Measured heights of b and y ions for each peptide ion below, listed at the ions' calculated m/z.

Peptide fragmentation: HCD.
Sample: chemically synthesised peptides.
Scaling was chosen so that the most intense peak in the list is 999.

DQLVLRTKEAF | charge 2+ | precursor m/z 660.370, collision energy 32
pico 166.086 intens. 190 (y1)
pico 237.123 intens. 120 (y2)
pico 244.093 intens. 999 (b2)
pico 357.177 intens. 410 (b3)
pico 366.166 intens. 20 (y3)
pico 456.245 intens. 80 (b4)
pico 482.285 intens. 40 (y8++)
pico 494.261 intens. 30 (y4)
pico 538.827 intens. 110 (y9++)
pico 542.311 intens. 250 (b9++)
pico 569.329 intens. 40 (b5)
pico 577.830 intens. 240 (b10++)
pico 595.309 intens. 30 (y5)
pico 602.856 intens. 80 (y10++)
pico 725.430 intens. 60 (b6)
pico 751.410 intens. 110 (y6)
pico 826.478 intens. 30 (b7)
pico 864.494 intens. 320 (y7)
pico 954.573 intens. 130 (b8)
pico 963.562 intens. 330 (y8)
pico 1076.646 intens. 250 (y9)
pico 1083.616 intens. 60 (b9)
pico 1154.653 intens. 10 (b10)

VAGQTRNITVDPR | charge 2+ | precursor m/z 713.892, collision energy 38
pico 175.119 intens. 160 (y1)
pico 272.172 intens. 999 (y2)
pico 613.342 intens. 20 (b6)
pico 1040.585 intens. 10 (b10)
pico 1155.612 intens. 529 (b11)

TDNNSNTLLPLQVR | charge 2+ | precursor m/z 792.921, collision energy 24
pico 175.119 intens. 40 (y1)
pico 217.082 intens. 20 (b2)
pico 274.187 intens. 40 (y2)
pico 331.125 intens. 20 (b3)
pico 402.246 intens. 50 (y3)
pico 445.168 intens. 40 (b4)
pico 515.330 intens. 20 (y4)
pico 532.200 intens. 40 (b5)
pico 612.383 intens. 999 (y5)
pico 646.243 intens. 20 (b6)
pico 684.883 intens. 20 (y12++)
pico 725.467 intens. 290 (y6)
pico 747.290 intens. 30 (b7)
pico 838.551 intens. 140 (y7)
pico 860.374 intens. 40 (b8)
pico 939.599 intens. 100 (y8)
pico 973.458 intens. 70 (b9)
pico 1053.641 intens. 90 (y9)
pico 1140.674 intens. 70 (y10)
pico 1254.716 intens. 20 (y11)

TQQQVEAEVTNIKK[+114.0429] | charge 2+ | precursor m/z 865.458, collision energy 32
pico 230.114 intens. 849 (b2)
pico 261.156 intens. 350 (y1)
pico 358.172 intens. 370 (b3)
pico 389.251 intens. 999 (y2)
pico 486.231 intens. 430 (b4)
pico 502.335 intens. 210 (y3)
pico 585.299 intens. 210 (b5)
pico 616.378 intens. 270 (y4)
pico 717.425 intens. 739 (y5)
pico 785.379 intens. 100 (b7)
pico 816.494 intens. 330 (y6)
pico 945.536 intens. 330 (y7)
pico 1016.573 intens. 569 (y8)
pico 1145.616 intens. 829 (y9)
pico 1244.684 intens. 500 (y10)
pico 1372.743 intens. 200 (y11)
pico 1500.802 intens. 100 (y12)

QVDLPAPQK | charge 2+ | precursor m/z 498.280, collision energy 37
pico 147.113 intens. 110 (y1)
pico 228.134 intens. 20 (b2)
pico 270.661 intens. 80 (y5++)
pico 275.171 intens. 100 (y2)
pico 343.161 intens. 40 (b3)
pico 372.224 intens. 999 (y3)
pico 443.261 intens. 100 (y4)
pico 540.314 intens. 440 (y5)
pico 653.398 intens. 60 (y6)
pico 768.425 intens. 120 (y7)

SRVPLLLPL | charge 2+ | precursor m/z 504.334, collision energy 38
pico 229.155 intens. 999 (y2)
pico 244.140 intens. 50 (b2)
pico 342.239 intens. 20 (y3)
pico 343.209 intens. 50 (b3)
pico 553.346 intens. 140 (b5)
pico 666.430 intens. 490 (b6)
pico 779.514 intens. 270 (b7)

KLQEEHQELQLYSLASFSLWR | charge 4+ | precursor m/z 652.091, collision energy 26
pico 175.119 intens. 169 (y1)
pico 354.695 intens. 119 (y5++)
pico 361.198 intens. 254 (y2)
pico 398.211 intens. 68 (y6++)
pico 474.282 intens. 220 (y3)
pico 513.932 intens. 85 (b12+++)
pico 542.942 intens. 322 (b13+++)
pico 561.314 intens. 914 (y4)
pico 604.316 intens. 85 (b15+++)
pico 615.319 intens. 85 (y10++)
pico 632.320 intens. 813 (b10++)
pico 633.327 intens. 305 (b16+++)
pico 688.862 intens. 965 (b11++)
pico 708.383 intens. 542 (y5)
pico 711.360 intens. 68 (b18+++)
pico 770.394 intens. 339 (b12++)
pico 788.725 intens. 85 (y19+++)
pico 795.415 intens. 999 (y6)
pico 813.910 intens. 931 (b13++)
pico 856.954 intens. 68 (y14++)
pico 866.452 intens. 694 (y7)
pico 870.452 intens. 220 (b14++)
pico 905.970 intens. 254 (b15++)
pico 920.983 intens. 135 (y15++)
pico 949.486 intens. 169 (b16++)
pico 979.536 intens. 102 (y8)
pico 1066.568 intens. 152 (y9)
pico 1135.574 intens. 68 (b9)